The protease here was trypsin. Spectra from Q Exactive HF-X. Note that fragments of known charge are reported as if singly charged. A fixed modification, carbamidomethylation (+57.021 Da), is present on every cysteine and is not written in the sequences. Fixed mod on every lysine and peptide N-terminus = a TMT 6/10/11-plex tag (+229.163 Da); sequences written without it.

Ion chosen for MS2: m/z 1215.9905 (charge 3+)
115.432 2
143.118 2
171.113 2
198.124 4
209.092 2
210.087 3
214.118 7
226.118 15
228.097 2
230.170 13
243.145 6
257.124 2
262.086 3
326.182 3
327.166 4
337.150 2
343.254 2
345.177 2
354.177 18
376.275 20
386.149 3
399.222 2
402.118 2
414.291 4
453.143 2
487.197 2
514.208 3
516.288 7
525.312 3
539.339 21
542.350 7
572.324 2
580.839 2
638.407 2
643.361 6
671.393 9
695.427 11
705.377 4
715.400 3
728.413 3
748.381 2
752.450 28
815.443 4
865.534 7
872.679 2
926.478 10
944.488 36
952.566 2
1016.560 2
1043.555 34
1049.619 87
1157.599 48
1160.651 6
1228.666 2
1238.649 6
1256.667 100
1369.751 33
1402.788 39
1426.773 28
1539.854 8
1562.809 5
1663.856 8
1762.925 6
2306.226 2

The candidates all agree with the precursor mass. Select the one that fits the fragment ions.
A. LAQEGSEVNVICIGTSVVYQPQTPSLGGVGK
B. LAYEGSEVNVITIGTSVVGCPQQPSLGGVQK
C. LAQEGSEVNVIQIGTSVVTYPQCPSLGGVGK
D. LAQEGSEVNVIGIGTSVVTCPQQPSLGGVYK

Candidate D. Series b and y, matched ions: 12 for A, 3 for B, 12 for C and 26 for D.

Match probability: 0.99
Interpreted peaks: [(143.118, "int IG-CO"), (171.113, "int IG"), (198.124, "int PQ-CO"), (214.118, "int VN"), (226.118, "int PQ"), (230.170, "cleaved tag"), (257.124, "int QQ"), (262.086, "int TC"), (343.254, "b1"), (345.177, "int GTSV"), (354.177, "int PQQ"), (376.275, "y1"), (386.149, "int CPQ"), (414.291, "b2"), (487.197, "int TCPQ"), (514.208, "int CPQQ"), (525.312, "y8++"), (539.339, "y2"), (542.350, "b3"), (638.407, "y3"), (671.393, "b4"), (695.427, "y4"), (728.413, "b5"), (752.450, "y5"), (815.443, "b6"), (865.534, "y6"), (926.478, "b7-H2O"), (944.488, "b7"), (952.566, "y7"), (1043.555, "b8"), (1049.619, "y8"), (1157.599, "b9"), (1160.651, "y9-NH3"), (1228.666, "a10"), (1238.649, "b10-H2O"), (1256.667, "b10"), (1369.751, "b11"), (1402.788, "y11"), (1426.773, "b12"), (1539.854, "b13"), (1562.809, "y12"), (1663.856, "y13"), (1762.925, "y14")]